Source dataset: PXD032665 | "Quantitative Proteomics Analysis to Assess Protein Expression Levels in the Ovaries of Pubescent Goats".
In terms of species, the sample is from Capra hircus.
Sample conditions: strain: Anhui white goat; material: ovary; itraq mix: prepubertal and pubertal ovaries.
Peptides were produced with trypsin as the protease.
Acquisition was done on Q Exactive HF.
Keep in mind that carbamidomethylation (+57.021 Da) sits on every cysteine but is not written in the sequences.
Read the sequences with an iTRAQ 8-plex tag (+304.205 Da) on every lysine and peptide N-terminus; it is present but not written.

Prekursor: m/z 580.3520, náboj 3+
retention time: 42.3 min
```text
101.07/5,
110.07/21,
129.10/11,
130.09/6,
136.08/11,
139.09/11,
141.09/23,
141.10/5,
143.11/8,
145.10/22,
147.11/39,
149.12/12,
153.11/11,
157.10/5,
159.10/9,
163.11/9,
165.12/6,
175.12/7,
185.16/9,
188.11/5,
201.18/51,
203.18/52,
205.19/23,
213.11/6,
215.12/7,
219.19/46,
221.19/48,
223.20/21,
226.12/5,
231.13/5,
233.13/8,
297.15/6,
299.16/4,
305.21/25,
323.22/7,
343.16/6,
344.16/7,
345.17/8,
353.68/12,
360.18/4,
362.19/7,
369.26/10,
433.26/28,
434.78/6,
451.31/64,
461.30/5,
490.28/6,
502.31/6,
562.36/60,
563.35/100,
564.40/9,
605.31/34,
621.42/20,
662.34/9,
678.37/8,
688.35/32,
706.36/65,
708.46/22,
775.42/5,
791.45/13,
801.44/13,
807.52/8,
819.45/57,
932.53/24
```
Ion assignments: imm. Q 101.07, b1 433.26, y1 451.31, b2 490.28, y2 564.40, b3 605.31, y3 621.42, b4-H2O 688.35, b4 706.36, y4 708.46, a5 791.45, b5-H2O 801.44, y5 807.52, b5 819.45, b6 932.53
First choice: QGDTILVSGLK
Match confidence: 99%
Calculated mass: 1738.0450 Da | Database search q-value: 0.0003 | Precursor neutral mass: 1738.034 Da